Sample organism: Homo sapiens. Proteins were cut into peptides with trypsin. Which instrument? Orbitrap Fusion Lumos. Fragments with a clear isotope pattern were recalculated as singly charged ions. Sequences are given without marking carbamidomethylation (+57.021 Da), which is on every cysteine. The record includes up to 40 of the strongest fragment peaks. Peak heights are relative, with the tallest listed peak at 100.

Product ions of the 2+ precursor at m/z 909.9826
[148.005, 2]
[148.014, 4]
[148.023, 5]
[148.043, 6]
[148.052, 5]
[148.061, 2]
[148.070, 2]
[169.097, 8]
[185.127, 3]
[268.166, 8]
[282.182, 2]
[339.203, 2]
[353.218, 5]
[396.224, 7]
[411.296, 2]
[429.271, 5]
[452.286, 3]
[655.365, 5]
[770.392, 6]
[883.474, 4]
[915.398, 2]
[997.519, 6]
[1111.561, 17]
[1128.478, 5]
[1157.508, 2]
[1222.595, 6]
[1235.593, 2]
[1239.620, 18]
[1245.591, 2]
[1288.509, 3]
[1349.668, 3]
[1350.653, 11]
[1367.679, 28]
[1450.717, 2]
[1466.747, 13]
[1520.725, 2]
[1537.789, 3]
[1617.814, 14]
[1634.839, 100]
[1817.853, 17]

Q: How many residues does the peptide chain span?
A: The peptide is 16 residues long.

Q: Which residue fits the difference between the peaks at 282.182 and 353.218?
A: gap=71.036; residue=alanine (A); residue mass=71.037

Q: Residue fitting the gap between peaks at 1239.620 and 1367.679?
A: The observed gap, 128.059, agrees with the residue mass of glutamine (Q), 128.059.

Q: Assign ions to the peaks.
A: {"y(3) +LIR(+10.01)": 411.296, "y(5) +ED": 655.365, "y(6) +D": 770.392, "y(7) +L": 883.474, "y(8) +N": 997.519, "y(9) +N": 1111.561, "y(10) +Q": 1239.620, "y(11) +Q": 1367.679, "y(12) +V": 1466.747, "y(13) +A": 1537.789, "b(2) +AL": 185.127, "b(3) +P": 282.182, "b(4) +A": 353.218, "b(5) +V": 452.286, "b(15)": 1634.839, "y(10)-NH3": 1222.595, "y(11)-H2O": 1349.668, "y(11)-NH3": 1350.653, "b(15)-NH3": 1617.814, "int PA": 169.097, "int PAV": 268.166, "int PAVQ": 396.224}

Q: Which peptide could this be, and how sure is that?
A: ALPAVQQNNLDEDLIR(+10.01) - confident

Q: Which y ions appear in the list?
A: y3, y5, y6, y7, y8, y9, y10, y11, y12 and y13.

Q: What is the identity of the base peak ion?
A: m/z 1634.839, ion b(15), the first 15 residues (ALPAVQQNNLDEDLI), charge 1+.

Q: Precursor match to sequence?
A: With a calculated m/z of 909.9828, the error comes to -0.2 ppm.

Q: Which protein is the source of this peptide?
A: Ubiquitin-like modifier-activating enzyme 1 (UBA1, P22314), residues 369 to 384.